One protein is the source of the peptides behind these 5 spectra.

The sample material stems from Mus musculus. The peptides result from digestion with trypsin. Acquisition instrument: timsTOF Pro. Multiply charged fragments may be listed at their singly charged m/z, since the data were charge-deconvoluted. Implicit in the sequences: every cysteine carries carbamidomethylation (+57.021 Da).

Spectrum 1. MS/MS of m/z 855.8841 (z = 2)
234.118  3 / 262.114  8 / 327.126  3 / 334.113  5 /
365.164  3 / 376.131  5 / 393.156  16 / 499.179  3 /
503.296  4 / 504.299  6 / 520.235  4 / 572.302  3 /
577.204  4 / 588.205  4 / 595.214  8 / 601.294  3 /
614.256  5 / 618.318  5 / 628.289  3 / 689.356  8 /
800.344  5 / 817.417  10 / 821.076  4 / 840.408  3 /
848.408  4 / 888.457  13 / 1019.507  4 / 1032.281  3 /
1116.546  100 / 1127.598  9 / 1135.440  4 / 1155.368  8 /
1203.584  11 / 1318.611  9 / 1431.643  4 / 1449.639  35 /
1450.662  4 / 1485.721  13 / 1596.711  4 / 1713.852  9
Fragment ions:
y(4)+: 503.296
y(5)+: 618.318
y(6)+: 689.356
y(7)+: 817.417
y(8)+: 888.457
y(9)+: 1019.507
y(10)+: 1116.546
y(11)+: 1203.584
y(12)+: 1318.611
y(13)+: 1449.639
y(14)+: 1596.711
b(2)+: 262.114
b(3)+: 393.156
b(5)+: 595.214
y(5)-NH3+: 601.294
y(13)-H2O+: 1431.643
b(3)-NH3+: 376.131
b(5)-H2O+: 577.204
a(3)+: 365.164
PMAQAD internal: 614.256
Candidate: NFMN(deam)SPMAQADWVAK
Match confidence: 99%
Runners-up: -

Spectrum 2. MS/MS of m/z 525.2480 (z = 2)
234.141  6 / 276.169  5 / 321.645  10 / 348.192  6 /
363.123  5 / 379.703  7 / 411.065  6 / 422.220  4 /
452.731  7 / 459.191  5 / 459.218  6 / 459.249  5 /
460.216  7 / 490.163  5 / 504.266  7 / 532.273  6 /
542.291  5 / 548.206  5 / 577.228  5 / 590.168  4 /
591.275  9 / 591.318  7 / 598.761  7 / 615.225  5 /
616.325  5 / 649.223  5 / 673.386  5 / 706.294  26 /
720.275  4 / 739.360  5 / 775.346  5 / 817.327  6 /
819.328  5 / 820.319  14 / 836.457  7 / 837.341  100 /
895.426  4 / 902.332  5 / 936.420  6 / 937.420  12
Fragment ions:
y(2)+: 234.141
y(3)+: 348.192
y(5)+: 591.275
y(6)+: 706.294
y(7)+: 837.341
y(8)+: 936.420
b(4)+: 459.218
y(7)-H2O+: 819.328
y(7)-NH3+: 820.319
MDDQ internal: 490.163
Candidate: LVMDDQNSK
Match confidence: 99%
Runners-up: -

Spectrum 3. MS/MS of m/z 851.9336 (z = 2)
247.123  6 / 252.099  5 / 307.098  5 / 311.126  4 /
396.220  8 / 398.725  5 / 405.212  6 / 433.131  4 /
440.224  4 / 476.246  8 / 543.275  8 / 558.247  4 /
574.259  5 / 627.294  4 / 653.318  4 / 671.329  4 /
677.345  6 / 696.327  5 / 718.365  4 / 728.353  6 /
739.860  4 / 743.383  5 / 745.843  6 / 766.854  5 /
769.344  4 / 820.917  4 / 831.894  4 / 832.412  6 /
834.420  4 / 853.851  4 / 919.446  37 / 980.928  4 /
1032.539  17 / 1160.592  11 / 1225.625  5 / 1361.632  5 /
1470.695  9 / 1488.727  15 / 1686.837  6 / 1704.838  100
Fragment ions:
y(3)+: 405.212
y(4)+: 476.246
y(6)+: 718.365
y(7)+: 832.412
y(8)+: 919.446
y(9)+: 1032.539
y(10)+: 1160.592
y(13)+: 1488.727
b(5)+: 543.275
b(6)+: 671.329
y(13)-H2O+: 1470.695
b(4)-H2O+: 396.220
b(6)-H2O+: 653.318
Candidate: TLQAEQLSNELATER
Match confidence: 99%
Runners-up: -

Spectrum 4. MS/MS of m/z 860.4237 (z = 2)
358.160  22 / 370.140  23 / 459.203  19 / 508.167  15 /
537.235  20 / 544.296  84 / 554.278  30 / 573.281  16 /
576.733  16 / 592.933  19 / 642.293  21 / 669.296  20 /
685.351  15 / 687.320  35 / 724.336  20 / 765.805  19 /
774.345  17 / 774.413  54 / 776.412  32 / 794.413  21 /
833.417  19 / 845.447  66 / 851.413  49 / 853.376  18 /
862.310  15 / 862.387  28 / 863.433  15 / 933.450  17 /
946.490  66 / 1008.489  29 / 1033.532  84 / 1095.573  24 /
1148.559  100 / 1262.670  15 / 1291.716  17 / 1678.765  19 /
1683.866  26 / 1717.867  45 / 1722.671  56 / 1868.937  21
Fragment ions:
y(6)+: 774.413
y(7)+: 845.447
y(8)+: 946.490
y(9)+: 1033.532
y(10)+: 1148.559
b(3)+: 358.160
b(4)+: 459.203
b(6)+: 687.320
b(7)+: 774.345
b(5)-H2O+: 554.278
b(6)-H2O+: 669.296
precursor-H2O++: 851.413
Candidate: LEDTLDSTATQQELR
Match confidence: 99%
Runners-up: -

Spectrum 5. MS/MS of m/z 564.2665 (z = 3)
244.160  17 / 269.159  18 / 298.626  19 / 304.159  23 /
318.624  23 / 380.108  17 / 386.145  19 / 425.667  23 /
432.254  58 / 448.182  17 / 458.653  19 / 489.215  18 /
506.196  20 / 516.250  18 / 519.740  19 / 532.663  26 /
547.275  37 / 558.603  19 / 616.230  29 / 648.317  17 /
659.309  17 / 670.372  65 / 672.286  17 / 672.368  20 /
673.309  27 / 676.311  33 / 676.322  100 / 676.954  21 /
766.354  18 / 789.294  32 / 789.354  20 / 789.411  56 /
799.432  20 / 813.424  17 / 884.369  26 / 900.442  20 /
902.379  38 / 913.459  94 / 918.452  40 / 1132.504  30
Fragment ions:
y(3)+: 432.254
y(4)+: 547.275
y(5)+: 676.322
y(6)+: 789.411
y(7)+: 918.452
y(12)++: 789.354
b(5)+: 672.286
b(7)+: 902.379
y(5)-NH3+: 659.309
y(7)-H2O+: 900.442
b(7)-H2O+: 884.369
precursor-NH3+++: 558.603
Candidate: LHEYETELEDERK
Match confidence: 99%
Runners-up: -

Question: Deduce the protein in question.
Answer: Myosin-11 (Myh11, O08638).